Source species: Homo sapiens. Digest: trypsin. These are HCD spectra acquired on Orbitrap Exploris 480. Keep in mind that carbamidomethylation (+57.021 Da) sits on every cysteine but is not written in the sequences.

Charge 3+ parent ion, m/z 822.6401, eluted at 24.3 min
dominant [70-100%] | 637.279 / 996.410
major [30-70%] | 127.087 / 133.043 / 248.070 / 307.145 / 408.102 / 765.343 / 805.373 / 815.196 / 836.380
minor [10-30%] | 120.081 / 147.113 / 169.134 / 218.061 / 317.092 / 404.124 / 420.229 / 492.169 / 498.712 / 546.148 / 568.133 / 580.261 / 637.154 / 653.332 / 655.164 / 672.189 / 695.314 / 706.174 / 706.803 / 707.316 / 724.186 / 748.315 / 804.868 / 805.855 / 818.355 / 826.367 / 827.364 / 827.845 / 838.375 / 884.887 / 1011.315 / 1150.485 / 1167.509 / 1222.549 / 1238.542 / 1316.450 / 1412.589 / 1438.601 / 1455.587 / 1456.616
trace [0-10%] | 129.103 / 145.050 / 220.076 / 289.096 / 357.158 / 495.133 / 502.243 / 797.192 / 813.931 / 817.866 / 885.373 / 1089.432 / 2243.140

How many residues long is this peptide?
20 residues long.

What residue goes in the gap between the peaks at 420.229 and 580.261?
For a gap of 160.032, the match is cysteine (C) with carbamidomethylation, with residue mass 160.031.

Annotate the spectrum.
147.113: y1, 307.145: y2, 420.229: y3, 580.261: y4, 637.279: y5, 765.343: y6, 836.380: y7, 996.410: y8, 498.712: y8²⁺, 1167.509: y9, 1238.542: y10, 1455.587: y12, 826.367: y14²⁺, 248.070: b2, 408.102: b3, 495.133: b4, 655.164: b5, 815.196: b6, 1011.315: b8, 129.103: y1-H2O, 748.315: y6-NH3, 1150.485: y9-NH3, 637.154: b5-H2O, 797.192: b6-H2O, 220.076: a2, 218.061: int. GC, 289.096: int. GCA, 357.158: int. CPV, 568.133: int. CCSC, 133.043: imm C(cam)

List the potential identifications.
SCCSCCPVGCAK(carb)CAQGCICK
Confidence: 90%

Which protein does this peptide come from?
Metallothionein-2 (MT2A, P02795), residues 32 to 51; it is shared, with other genes numbering 2.

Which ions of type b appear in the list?
b2, b3, b4, b5, b6 and b8.

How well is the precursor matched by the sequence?
A theoretical m/z of 822.6395 puts the error at +0.8 ppm.

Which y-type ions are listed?
y1, y2, y3, y4, y5, y6, y7, y8, y9, y10, y12 and y14.